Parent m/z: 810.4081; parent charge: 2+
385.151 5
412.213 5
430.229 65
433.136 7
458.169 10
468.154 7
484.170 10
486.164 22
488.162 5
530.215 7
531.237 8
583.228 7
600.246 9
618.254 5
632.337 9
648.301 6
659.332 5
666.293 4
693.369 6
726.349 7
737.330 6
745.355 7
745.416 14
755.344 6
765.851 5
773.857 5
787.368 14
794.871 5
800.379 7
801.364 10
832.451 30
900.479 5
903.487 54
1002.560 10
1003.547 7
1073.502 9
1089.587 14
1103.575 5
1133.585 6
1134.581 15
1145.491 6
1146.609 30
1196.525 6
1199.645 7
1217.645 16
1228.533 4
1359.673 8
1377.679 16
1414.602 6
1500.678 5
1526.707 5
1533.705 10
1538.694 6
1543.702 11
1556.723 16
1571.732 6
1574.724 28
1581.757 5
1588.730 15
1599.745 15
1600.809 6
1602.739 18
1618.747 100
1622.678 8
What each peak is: y5 at 632.337, y6 +L at 745.416, y7 +S at 832.451, y8 +A at 903.487, y9 +V at 1002.560, y10 +S at 1089.587, y11 +G at 1146.609, y12 +A at 1217.645, y13 +C[+57.0215] at 1377.679, b6 at 618.254, y12-H2O at 1199.645, y13-H2O at 1359.673, b3-H2O at 385.151, b6-H2O at 600.246
Putative IDs: {"EIC[+57.0215]AGSVASLQESIR": 0.99}
Modified residues: carbamidomethylation on C3 | Precursor error: +2.0 ppm | Share of listed intensity explained: 29% | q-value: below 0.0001 | Neutral mass: 1618.802 Da | Residues the ladder does not order: E1-I2, Q11-R15

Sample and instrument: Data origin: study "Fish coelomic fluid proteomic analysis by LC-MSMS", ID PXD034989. The peptides result from digestion with trypsin. Instrument: timsTOF Pro.